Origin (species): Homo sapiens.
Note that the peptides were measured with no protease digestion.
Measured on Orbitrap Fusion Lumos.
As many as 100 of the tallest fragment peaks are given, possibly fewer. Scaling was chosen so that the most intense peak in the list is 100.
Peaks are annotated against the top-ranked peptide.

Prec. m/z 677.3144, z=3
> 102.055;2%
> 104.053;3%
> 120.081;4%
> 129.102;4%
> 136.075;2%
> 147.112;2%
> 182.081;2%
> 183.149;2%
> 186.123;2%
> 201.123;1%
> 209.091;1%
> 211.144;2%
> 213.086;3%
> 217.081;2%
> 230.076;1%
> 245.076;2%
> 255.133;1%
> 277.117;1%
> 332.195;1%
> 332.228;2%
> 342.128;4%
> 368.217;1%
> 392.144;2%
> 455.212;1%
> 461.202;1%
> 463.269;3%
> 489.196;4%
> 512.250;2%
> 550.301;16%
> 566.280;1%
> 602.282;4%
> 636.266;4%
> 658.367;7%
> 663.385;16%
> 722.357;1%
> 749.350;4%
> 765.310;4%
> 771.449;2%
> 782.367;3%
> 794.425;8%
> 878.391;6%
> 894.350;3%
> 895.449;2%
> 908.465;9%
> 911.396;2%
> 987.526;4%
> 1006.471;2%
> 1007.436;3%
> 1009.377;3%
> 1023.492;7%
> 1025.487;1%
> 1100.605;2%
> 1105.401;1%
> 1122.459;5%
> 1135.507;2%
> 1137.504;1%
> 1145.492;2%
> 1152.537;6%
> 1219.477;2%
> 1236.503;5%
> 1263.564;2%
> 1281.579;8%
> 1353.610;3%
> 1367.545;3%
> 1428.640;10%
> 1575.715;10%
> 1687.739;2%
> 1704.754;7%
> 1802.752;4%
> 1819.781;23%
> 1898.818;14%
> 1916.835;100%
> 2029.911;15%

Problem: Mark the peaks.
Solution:
102.06  Imm-E
104.05  Imm-M
120.08  Imm-F
129.10  y1-H2O+
147.11  y1+
183.15  a2+
186.12  int(GK)
201.12  int(LS)
211.14  b2+
213.09  int(PD)
217.08  int(DE-CO)
230.08  int(DN)
245.08  int(DE)
277.12  int(EF)
332.20  y6++
332.23  y3+
342.13  int(PDE)
392.14  int(DEF)
455.21  b4+
463.27  y4+
489.20  int(PDEF)
512.25  y9++
550.30  y5+
602.28  b5+
636.27  int(PDEFF)
663.39  y6+
749.35  b6+
765.31  int(PDEFFE)
794.43  y7+
878.39  b7+
908.47  y8+
1006.47  y9-NH3+
1007.44  b8+
1023.49  y9+
1122.46  b9+
1135.51  y10-NH3+
1152.54  y10+
1219.48  b10-NH3+
1236.50  b10+
1263.56  y11-H2O+
1281.58  y11+
1367.55  b11+
1428.64  y12+
1575.72  y13+
1687.74  y14-NH3+
1704.75  y14+
1802.75  y15-NH3+
1819.78  y15+
1898.82  y16-H2O+
1916.84  y16+
2029.91  prec+

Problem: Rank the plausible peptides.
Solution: LPDEFFEEDNMLSMGKK, 0.99

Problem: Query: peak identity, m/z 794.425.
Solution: m/z 794.425 represents y7+, namely the last 7 residues (MLSMGKK), charge 1+.

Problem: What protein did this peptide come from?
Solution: ATPase GET3 (GET3, O43681), residues 114 to 130.

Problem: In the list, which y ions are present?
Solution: y1, y3, y4, y5, y6, y7, y8, y9, y10, y11, y12, y13, y14, y15 and y16.

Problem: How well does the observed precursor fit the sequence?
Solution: The theoretical value, m/z 677.3130, yields a relative error of +2.0 ppm.